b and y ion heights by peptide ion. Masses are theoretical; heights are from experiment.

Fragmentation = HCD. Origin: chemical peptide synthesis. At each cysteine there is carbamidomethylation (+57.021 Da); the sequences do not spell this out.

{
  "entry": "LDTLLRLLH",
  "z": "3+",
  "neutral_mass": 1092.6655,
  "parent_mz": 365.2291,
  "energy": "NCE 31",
  "moz": [156.08, 229.12, 269.16, 326.22, 330.17, 382.24, 382.76, 433.28, 490.80, 538.35, 651.43, 712.44, 764.51, 825.52],
  "y": [999, 60, 80, 50, 30, 30, 150, 240, 270, 120, 340, 120, 200, 230],
  "ann": ["y1", "b2", "y2", "y5^2+", "b3", "y3", "y6^2+", "y7^2+", "y8^2+", "y4", "y5", "b6", "y6", "b7"]
}

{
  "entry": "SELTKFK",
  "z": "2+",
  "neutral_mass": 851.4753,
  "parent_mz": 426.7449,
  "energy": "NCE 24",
  "moz": [147.11, 217.08, 294.18, 318.71, 330.17, 383.23, 422.28, 431.21, 523.32, 636.41, 706.38, 765.45],
  "y": [70, 849, 120, 140, 70, 90, 110, 40, 420, 999, 30, 40],
  "ann": ["y1", "b2", "y2", "y5^2+", "b3", "y6^2+", "y3", "b4", "y4", "y5", "b6", "y6"]
}

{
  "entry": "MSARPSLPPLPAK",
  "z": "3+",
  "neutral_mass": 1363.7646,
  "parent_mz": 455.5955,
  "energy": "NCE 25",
  "moz": [147.11, 219.08, 263.17, 311.70, 315.20, 315.66, 372.20, 420.72, 428.29, 446.22, 469.25, 525.34, 538.33, 573.85, 617.37, 622.39, 630.30, 743.39],
  "y": [40, 30, 10, 559, 230, 30, 70, 60, 20, 10, 20, 280, 10, 210, 999, 280, 120, 430],
  "ann": ["y1", "b2", "y5^2+", "y6^2+", "y3", "b6^2+", "b7^2+", "b8^2+", "y4", "b4", "b9^2+", "y5", "y10^2+", "y11^2+", "y12^2+", "y6", "b6", "b7"]
}

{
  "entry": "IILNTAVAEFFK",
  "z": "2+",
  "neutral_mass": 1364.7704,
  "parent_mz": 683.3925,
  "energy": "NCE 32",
  "moz": [147.11, 227.18, 294.18, 340.26, 441.25, 454.30, 555.35, 570.29, 641.33, 740.40, 811.43, 912.48, 1026.53, 1139.61, 1252.69],
  "y": [60, 999, 130, 90, 220, 20, 10, 170, 370, 320, 330, 340, 539, 779, 60],
  "ann": ["y1", "b2", "y2", "b3", "y3", "b4", "b5", "y4", "y5", "y6", "y7", "y8", "y9", "y10", "y11"]
}

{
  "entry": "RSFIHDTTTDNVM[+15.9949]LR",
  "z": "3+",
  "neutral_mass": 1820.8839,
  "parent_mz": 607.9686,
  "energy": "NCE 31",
  "moz": [175.12, 288.20, 321.18, 378.69, 391.21, 429.22, 432.72, 435.24, 479.74, 504.29, 530.26, 534.31, 587.78, 641.35, 644.80, 648.35, 659.81, 694.33, 756.38, 763.38, 767.85, 833.40, 857.43, 864.42, 958.47, 965.47, 1066.52, 1181.55],
  "y": [70, 30, 380, 999, 80, 440, 10, 80, 120, 689, 20, 60, 180, 190, 110, 170, 70, 40, 120, 200, 10, 10, 40, 260, 20, 180, 140, 90],
  "ann": ["y1", "y2", "b5^2+", "b6^2+", "b3", "b7^2+", "y7^2+", "y3", "b8^2+", "b4", "b9^2+", "y4", "b10^2+", "b5", "b11^2+", "y5", "y11^2+", "b12^2+", "b6", "y6", "b13^2+", "y14^2+", "b7", "y7", "b8", "y8", "y9", "y10"]
}

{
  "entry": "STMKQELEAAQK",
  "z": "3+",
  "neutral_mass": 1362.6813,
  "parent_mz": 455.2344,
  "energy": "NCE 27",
  "moz": [147.11, 189.09, 209.13, 275.17, 346.21, 353.17, 409.71, 417.25, 448.22, 474.23, 509.75, 522.79, 546.29, 576.28, 588.31, 609.30, 638.83, 659.37, 705.32, 788.41, 818.41, 916.47, 947.45, 1044.57],
  "y": [160, 400, 20, 110, 230, 90, 20, 649, 40, 40, 20, 260, 999, 90, 729, 20, 140, 220, 659, 120, 100, 210, 20, 30],
  "ann": ["y1", "b2", "y4^2+", "y2", "y3", "b6^2+", "b7^2+", "y4", "b4", "b8^2+", "b9^2+", "y9^2+", "y5", "b5", "y10^2+", "b11^2+", "y11^2+", "y6", "b6", "y7", "b7", "y8", "b8", "y9"]
}

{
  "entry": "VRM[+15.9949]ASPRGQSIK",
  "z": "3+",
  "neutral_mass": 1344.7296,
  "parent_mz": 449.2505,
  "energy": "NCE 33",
  "moz": [147.11, 202.11, 256.18, 260.20, 281.14, 347.23, 393.24, 403.21, 407.72, 436.23, 436.75, 472.27, 474.25, 500.26, 532.31, 543.78, 561.28, 600.32, 785.46],
  "y": [675, 26, 52, 65, 78, 13, 52, 26, 26, 26, 26, 52, 39, 311, 52, 999, 65, 337, 13],
  "ann": ["y1", "b3^2+", "b2", "y2", "b5^2+", "y3", "y7^2+", "b3", "b7^2+", "b8^2+", "y8^2+", "y9^2+", "b4", "b9^2+", "y5", "b10^2+", "b5", "b11^2+", "y7"]
}

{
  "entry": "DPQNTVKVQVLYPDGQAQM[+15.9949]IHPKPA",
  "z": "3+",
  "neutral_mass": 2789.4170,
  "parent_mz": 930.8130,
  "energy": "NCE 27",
  "moz": [187.11, 213.09, 341.15, 412.26, 455.19, 505.77, 549.31, 555.30, 556.24, 597.31, 611.84, 655.30, 693.37, 703.35, 784.88, 809.43, 841.42, 882.47, 937.49, 1008.53, 1010.53, 1068.57, 1109.59, 1190.09, 1193.61, 1222.68, 1385.74, 1405.69],
  "y": [322, 64, 64, 290, 64, 129, 129, 290, 97, 129, 290, 226, 129, 999, 322, 64, 64, 97, 64, 129, 97, 97, 161, 97, 64, 161, 129, 387],
  "ann": ["y2", "b2", "b3", "y4", "b4", "b9^2+", "y5", "b10^2+", "b5", "y11^2+", "b11^2+", "b6", "b12^2+", "y13^2+", "y14^2+", "y7", "y15^2+", "b8", "y8", "y9", "b9", "y19^2+", "b10", "b21^2+", "y11", "b11", "b12", "y13"]
}

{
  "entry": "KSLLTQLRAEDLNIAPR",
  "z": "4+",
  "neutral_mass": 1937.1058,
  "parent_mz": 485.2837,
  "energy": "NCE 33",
  "moz": [136.59, 172.11, 175.12, 216.13, 228.65, 272.17, 329.22, 343.21, 442.30, 456.29, 470.80, 506.32, 543.35, 570.34, 570.84, 628.35, 671.41, 684.90, 698.39, 741.92, 927.49, 1154.63],
  "y": [40, 20, 300, 30, 30, 819, 40, 739, 60, 340, 20, 10, 20, 140, 70, 999, 70, 210, 10, 250, 30, 10],
  "ann": ["y2^2+", "y3^2+", "y1", "b2", "y4^2+", "y2", "b3", "y3", "b4", "y4", "b8^2+", "b9^2+", "b5", "y5", "b10^2+", "b11^2+", "b6", "b12^2+", "y12^2+", "b13^2+", "y8", "y10"]
}

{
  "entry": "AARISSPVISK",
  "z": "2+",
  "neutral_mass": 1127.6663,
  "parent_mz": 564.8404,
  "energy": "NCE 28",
  "moz": [143.08, 147.11, 234.14, 299.18, 342.20, 347.23, 391.73, 448.27, 491.79, 499.30, 543.35, 586.33, 630.38, 717.41, 782.45, 830.50, 895.54, 982.57],
  "y": [10, 280, 999, 50, 260, 310, 120, 80, 80, 20, 50, 120, 10, 30, 739, 40, 599, 170],
  "ann": ["b2", "y1", "y2", "b3", "b7^2+", "y3", "b8^2+", "b9^2+", "b10^2+", "b5", "y5", "b6", "y6", "y7", "b8", "y8", "b9", "b10"]
}